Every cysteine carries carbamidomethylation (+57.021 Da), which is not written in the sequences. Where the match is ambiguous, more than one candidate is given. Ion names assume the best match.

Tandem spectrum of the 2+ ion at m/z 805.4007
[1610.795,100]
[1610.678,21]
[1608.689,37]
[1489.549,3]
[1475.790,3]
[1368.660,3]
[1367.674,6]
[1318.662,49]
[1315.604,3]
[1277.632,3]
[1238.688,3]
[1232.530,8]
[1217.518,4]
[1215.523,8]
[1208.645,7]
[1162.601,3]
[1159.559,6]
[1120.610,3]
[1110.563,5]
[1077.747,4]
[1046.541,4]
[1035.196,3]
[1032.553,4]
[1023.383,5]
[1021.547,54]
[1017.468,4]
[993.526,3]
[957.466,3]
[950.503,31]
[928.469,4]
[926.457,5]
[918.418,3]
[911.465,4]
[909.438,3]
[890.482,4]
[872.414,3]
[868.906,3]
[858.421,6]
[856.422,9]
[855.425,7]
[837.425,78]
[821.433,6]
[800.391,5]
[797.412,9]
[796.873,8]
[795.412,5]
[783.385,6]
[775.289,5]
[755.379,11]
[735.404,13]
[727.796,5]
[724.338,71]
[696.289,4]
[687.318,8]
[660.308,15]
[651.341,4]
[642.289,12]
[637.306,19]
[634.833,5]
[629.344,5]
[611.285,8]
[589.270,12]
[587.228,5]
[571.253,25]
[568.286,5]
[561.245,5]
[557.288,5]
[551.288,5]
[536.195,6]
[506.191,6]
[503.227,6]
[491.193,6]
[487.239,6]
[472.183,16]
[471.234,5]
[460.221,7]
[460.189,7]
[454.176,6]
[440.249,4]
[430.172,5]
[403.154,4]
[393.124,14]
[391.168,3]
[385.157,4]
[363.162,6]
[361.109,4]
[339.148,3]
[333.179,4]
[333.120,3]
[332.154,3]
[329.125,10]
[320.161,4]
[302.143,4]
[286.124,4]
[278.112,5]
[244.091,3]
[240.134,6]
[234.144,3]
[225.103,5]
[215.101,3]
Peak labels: y6 = 637.306 | y7 = 724.338 | y8 = 837.425 | y9 = 950.503 | y10 = 1021.547 | y11 = 1120.610 | y13 = 1367.674 | b5 = 589.270 | b6 = 660.308 | b3-H2O = 385.157 | b4-H2O = 472.183 | b5-H2O = 571.253 | b6-H2O = 642.289 | b7-H2O = 755.379 | ICSV internal = 460.221
Best match: EICSVAIISGGQGYR
Estimated confidence: high, 99%
Also possible: none
Modifications: only the fixed ones | Calculated monoisotopic mass: 1608.7930 Da | Intensity explained: 37% | Organism: Homo sapiens | Measured neutral mass: 1608.787 Da

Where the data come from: The sample originates from Homo sapiens. Digestion: trypsin. Recorded on timsTOF Pro. Fragment m/z values are singly charged equivalents where a charge could be assigned, and as recorded otherwise.